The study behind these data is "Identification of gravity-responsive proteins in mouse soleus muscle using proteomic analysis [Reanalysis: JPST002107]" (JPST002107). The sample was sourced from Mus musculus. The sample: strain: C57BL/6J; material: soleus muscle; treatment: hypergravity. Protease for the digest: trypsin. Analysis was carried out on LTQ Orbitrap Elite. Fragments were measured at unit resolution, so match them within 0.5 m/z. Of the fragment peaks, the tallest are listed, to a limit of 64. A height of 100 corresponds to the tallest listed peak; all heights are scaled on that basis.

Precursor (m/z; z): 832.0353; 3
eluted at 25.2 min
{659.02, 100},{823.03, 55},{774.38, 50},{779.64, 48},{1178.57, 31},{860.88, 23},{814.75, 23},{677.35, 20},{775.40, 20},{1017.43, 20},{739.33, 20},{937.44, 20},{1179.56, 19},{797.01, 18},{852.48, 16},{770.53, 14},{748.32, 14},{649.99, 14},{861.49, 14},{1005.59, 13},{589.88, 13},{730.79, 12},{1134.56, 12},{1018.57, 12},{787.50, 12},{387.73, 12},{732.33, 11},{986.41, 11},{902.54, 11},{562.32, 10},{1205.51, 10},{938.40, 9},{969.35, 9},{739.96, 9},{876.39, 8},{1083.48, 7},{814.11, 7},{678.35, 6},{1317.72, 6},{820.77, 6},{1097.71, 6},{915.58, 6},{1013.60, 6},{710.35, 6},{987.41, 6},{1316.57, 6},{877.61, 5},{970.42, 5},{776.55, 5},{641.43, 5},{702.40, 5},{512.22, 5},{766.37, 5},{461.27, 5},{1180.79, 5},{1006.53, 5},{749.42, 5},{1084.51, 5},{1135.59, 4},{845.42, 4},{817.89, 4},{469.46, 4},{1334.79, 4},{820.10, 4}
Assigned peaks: none made
Peptide matches: unknown
Precursor neutral mass: 2493.084 Da